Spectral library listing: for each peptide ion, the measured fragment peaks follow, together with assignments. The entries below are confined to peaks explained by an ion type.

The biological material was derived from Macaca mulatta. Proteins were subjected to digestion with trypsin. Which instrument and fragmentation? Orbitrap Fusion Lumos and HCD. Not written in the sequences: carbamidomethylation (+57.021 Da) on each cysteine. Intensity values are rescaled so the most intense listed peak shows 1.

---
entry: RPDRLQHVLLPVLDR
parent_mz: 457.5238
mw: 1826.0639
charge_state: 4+
masses: [157.110,158.093,169.134,175.119,197.129,229.120,273.119,290.145,300.180,334.857,369.188,372.553,383.723,403.231,443.739,452.255,493.277,501.784,502.294,549.812,558.327,582.334,599.352,614.868,712.440]
heights: [0.023,0.015,0.081,0.180,0.044,0.014,0.031,0.022,0.180,0.031,0.018,0.033,0.022,0.249,0.028,1.000,0.029,0.489,0.409,0.017,0.509,0.023,0.629,0.231,0.044]
annotation: ["y1-H2O","y1-NH3","internal PV-CO","y1","internal PV","internal LD","y2-NH3","y2","y5^2","b8^3","b3","b9^3","b6^2","y3","b7-NH3^2","b7^2","b8-NH3^2","b8^2","y4","b9-NH3^2","b9^2","y5-NH3","y5","b10^2","y6"]
P(correct): 99%